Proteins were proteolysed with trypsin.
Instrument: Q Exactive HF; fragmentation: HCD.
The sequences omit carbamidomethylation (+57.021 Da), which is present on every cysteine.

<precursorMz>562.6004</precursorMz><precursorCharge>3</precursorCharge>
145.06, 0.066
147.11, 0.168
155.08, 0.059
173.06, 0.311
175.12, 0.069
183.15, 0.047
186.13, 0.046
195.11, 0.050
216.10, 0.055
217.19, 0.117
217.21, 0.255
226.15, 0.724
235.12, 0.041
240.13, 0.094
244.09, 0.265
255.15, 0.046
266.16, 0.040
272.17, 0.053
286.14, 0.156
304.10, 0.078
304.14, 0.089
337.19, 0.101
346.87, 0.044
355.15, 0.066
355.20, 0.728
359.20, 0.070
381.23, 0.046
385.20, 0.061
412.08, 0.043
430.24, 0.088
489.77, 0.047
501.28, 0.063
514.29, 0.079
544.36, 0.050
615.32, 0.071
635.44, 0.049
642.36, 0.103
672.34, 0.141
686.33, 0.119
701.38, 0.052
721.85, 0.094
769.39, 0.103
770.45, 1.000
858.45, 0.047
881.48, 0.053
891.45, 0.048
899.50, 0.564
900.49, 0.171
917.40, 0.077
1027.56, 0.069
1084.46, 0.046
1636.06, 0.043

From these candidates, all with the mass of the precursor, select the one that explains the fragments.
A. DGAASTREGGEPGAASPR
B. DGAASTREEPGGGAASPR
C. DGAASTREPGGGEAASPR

B fits best. Matching b and y ions: 9 for A, 14 for B and 9 for C.

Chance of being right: 99%
Peak identities: y_1 175.12, y_2 272.17, y_3 359.20, y_4 430.24, y_5 501.28, y_7 615.32, y_8 672.34, y_9 769.39, y_9++ 385.20, y_14++ 686.33, y_15++ 721.85, b_2 173.06, b_3 244.09, b_9 917.40, y_2-NH3 255.15, a_2 145.06, a_3 216.10